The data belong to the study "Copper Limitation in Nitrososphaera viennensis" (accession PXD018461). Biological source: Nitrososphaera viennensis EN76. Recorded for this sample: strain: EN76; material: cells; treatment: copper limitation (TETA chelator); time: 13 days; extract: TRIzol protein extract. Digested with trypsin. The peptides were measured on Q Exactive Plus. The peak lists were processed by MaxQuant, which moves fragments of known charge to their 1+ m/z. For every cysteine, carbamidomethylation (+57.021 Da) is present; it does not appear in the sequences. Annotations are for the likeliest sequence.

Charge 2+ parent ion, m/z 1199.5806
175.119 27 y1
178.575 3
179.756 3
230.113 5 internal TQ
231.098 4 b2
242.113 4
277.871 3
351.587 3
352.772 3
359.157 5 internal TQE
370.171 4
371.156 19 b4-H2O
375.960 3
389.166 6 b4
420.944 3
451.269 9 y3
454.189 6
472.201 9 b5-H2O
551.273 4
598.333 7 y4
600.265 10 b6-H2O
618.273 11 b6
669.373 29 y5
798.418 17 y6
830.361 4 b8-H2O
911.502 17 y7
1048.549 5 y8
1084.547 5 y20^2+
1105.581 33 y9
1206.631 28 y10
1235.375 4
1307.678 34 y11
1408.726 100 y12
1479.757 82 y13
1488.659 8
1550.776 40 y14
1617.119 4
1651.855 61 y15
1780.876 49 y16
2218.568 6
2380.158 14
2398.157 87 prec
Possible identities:
1) TESATQETAATTTGHLEAFLYR	0.99
Modifications: none; Precursor error: +0.8 ppm; Share of listed intensity explained: 90%; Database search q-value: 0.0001; Protein: DUF1428 domain-containing protein (NVIE_014490, A0A060HK66); Protein positions: 7-28; Organism: Nitrososphaera viennensis; Residues the ladder does not order: T1-E2, S3-A4, T5-Q6, L20-Y21